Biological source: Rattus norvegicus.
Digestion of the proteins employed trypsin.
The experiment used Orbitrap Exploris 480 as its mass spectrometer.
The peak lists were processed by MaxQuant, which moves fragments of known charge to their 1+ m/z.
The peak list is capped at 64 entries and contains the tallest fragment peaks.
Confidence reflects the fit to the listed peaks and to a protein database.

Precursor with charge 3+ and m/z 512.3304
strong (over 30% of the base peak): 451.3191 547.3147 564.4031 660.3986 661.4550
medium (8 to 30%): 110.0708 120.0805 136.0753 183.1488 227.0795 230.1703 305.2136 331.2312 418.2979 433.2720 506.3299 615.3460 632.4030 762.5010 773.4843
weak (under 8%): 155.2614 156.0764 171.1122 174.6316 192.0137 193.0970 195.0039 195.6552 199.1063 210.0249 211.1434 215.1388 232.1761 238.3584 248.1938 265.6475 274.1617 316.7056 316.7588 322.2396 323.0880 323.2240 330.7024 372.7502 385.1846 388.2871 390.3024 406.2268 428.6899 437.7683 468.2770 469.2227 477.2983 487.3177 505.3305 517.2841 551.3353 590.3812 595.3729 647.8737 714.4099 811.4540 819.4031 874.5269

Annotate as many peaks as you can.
{"y1 +K[TMTpro]": 451.3191, "y2 +L": 564.4031, "y3 +P": 661.4550, "y3^2": 331.2312, "y4 +T": 762.5010, "b1 +[TMTpro]-Q": 433.2720, "b2 +N": 547.3147, "b3 +L": 660.3986, "b4 +L": 773.4843, "b5 +T": 874.5269, "y4-18^2": 372.7502, "a3": 632.4030, "parent-18^3": 506.3299, "TP-28 internal": 171.1122, "PL-28 internal": 183.1488, "TP internal": 199.1063, "PL internal": 211.1434, "LT internal": 215.1388, "intact tag": 305.2136}

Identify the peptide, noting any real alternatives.
- [TMTpro]-QNLLTPLK[TMTpro] 99%

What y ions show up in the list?
y1, y2, y3 and y4.

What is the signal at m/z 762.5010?
m/z 762.5010 = y4; the last 4 residues (TPLK), charge 1+.

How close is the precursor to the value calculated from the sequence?
The error is -3.0 ppm relative to the theoretical m/z of 512.3319.